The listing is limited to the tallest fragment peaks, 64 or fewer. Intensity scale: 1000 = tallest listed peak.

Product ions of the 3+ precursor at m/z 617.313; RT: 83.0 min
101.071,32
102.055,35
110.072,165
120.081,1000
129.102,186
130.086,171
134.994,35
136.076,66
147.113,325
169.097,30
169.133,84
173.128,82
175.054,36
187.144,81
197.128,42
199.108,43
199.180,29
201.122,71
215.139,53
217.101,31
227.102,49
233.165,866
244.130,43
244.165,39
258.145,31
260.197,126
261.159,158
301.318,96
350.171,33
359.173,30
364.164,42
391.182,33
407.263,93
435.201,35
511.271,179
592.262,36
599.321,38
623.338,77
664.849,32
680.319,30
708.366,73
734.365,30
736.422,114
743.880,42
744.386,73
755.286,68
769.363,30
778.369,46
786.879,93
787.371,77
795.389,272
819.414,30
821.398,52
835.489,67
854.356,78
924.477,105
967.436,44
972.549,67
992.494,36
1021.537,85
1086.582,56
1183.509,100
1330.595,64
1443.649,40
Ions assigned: 120.08 = F immonium, 233.17 = a2, 147.11 = y1, 795.39 = y14++, 129.10 = y1-H2O, 130.09 = y1-NH3, 110.07 = H immonium, 261.16 = b2, 260.20 = y2, 736.42 = y6, 407.26 = y3, 187.14 = int LT-CO, 623.34 = y5, 744.39 = y13++ isotope, 708.37 = y12++, 835.49 = y7, 972.55 = y8, 1086.58 = y9, 215.14 = int LT, 364.16 = b3, 743.88 = y13++, 197.13 = int LT-H2O, 1443.65 = b13, 599.32 = y10-NH3++, 175.05 = int CA, 435.20 = b4, 664.85 = y11++, 101.07 = Q immonium, 217.10 = int IC
Leading candidate: FICASNQNHVLTDFIK, 0.99
Formula: C83H128N22O24S | Share of listed intensity explained: 69% | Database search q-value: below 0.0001 | Measured neutral mass: 1848.917 Da | Order taken from the database: F1-I2, N6-Q7, T12-D13

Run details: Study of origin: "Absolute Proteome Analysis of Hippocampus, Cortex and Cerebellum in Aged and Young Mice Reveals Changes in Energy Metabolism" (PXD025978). This one is from Mus musculus. Experimental condition: strain: C57BL/10J; extract: SDS lysate, MED FASP LysC and trypsin digest. Cleaved with trypsin. The measurements used Q Exactive HF as the mass spectrometer and HCD for fragmentation.